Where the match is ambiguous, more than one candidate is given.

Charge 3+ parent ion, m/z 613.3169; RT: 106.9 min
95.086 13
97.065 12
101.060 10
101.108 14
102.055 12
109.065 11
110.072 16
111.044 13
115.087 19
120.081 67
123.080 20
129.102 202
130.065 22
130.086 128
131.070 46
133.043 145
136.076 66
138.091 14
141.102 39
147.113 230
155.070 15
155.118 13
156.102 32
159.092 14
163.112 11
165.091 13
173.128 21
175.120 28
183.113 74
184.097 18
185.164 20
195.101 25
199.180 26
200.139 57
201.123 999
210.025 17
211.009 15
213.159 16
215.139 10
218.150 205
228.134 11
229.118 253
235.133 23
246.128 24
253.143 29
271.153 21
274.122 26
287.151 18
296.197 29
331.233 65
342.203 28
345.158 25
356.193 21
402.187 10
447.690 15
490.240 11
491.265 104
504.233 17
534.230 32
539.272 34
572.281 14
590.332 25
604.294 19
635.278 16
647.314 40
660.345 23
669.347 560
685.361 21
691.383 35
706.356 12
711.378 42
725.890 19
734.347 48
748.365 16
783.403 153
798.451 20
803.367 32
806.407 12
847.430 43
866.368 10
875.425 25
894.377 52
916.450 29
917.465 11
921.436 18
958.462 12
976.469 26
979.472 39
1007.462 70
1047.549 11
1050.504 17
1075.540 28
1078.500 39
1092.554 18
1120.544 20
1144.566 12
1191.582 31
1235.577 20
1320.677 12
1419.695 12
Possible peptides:
1) (+43.01)-TKDLLFRDDTVC(+57.02)LAK, 90%
Molecular formula: C79H132N22O26S
Calculated monoisotopic mass: 1836.9404 Da
Mass error: -6.3 ppm
Explained intensity: 67%
Bonds covered: 12 of 14
From protein: Serotransferrin (TF, P02787)
Precursor neutral mass: 1836.929 Da
Annotation:
mz,ion
147.113,y1
218.150,y2
331.233,y3
491.265,y4
590.332,y5
691.383,y6
806.407,y7
921.436,y8
539.272,y9++
669.347,y11++
725.890,y12++
783.403,y13++
129.102,y1-H2O
130.086,y1-NH3
200.139,y2-H2O
201.123,y2-NH3
604.294,y10-NH3++
660.345,y11-H2O++
229.118,int(DL)
246.128,int(C(+57.02)L-CO)
274.122,int(C(+57.02)L)
342.203,int(DLL)
345.158,int(C(+57.02)LA)
534.230,int(FRDD)
101.108,Imm-K
120.081,Imm-F
133.043,Imm-C(cam)

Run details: Sample organism: Homo sapiens. Fragmented using HCD.